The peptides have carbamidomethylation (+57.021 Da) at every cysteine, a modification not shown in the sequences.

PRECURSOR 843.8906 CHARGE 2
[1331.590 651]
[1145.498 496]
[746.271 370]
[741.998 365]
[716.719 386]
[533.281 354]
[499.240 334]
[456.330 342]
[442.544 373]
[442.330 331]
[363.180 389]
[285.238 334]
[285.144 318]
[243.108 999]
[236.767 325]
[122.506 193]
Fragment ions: 1145.498 y11, 1331.590 y12 +W, 243.108 b3 +GAN
Candidate: GANLWDDGSTHDAVTK [0.60]
Neutral mass: 1685.767 Da

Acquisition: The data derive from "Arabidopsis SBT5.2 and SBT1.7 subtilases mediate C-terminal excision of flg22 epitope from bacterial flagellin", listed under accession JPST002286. The sample: organism: Arabidopsis thaliana; strain: Columbia; material: native 2D gel piece of submerged culture medium; genotype: wild type; medium: B5 liquid medium with 1% sucrose; extract: in-gel Lys-C/trypsin digest. Digestion was done with trypsin. Which instrument and fragmentation? Q Exactive and HCD.